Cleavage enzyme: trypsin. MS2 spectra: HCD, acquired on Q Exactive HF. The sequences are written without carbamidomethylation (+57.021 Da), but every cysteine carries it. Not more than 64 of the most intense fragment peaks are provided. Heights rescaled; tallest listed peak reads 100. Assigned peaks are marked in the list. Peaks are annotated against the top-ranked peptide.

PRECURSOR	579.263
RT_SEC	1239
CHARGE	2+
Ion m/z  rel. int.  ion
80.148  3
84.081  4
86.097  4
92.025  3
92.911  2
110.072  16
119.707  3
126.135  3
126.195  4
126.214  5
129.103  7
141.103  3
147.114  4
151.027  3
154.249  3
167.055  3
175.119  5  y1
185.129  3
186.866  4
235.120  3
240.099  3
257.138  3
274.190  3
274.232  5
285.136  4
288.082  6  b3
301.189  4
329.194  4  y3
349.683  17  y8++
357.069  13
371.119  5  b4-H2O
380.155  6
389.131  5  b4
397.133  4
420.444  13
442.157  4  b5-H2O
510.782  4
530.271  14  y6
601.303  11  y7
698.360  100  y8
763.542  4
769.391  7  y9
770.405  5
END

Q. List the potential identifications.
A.
1. DGDTAPAGGSPGR | 0.99

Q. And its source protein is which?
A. Protein Obscurin (Obsc, A8DYP0), residues 687 to 699.

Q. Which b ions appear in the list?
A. b3 and b4.

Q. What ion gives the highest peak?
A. The ion observed at m/z 698.360 is y8. It represents the last 8 residues (PAGGSPGR), charge 1+.